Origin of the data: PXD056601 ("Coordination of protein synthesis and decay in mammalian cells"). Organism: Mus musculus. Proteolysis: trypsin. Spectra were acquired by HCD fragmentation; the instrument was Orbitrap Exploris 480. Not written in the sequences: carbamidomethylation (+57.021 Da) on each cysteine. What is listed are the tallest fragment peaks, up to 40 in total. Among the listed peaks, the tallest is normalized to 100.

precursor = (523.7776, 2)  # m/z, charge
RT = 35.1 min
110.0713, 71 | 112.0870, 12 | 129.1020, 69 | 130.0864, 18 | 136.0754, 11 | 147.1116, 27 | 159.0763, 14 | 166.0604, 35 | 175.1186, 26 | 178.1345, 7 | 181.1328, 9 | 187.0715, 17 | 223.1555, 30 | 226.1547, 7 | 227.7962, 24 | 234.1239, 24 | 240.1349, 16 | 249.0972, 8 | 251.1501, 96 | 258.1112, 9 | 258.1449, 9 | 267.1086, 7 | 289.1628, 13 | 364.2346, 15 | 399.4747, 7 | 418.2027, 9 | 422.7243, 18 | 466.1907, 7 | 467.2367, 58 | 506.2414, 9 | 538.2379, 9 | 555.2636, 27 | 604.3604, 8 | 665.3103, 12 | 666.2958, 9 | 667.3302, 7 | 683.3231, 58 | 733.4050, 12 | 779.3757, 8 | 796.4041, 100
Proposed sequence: LHLQHENR, 0.99
Modified residues: none | Theoretical neutral mass: 1045.5417 Da | Error: -1.0 ppm | Cleavages seen: 7 of 7 | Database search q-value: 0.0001 | Protein: Adenylate cyclase type 6 (Adcy6, Q01341) | Protein positions: 327-334
Assignments:
110.0713  Imm-H
112.0870  Imm-R-17
175.1186  y1
223.1555  a2
249.0972  int(HE-18)
251.1501  b2
267.1086  int(HE)
289.1628  y2
364.2346  b3
418.2027  y3
467.2367  y7(2+)
538.2379  y4-17
555.2636  y4
665.3103  y5-18
666.2958  y5-17
683.3231  y5
779.3757  y6-17
796.4041  y6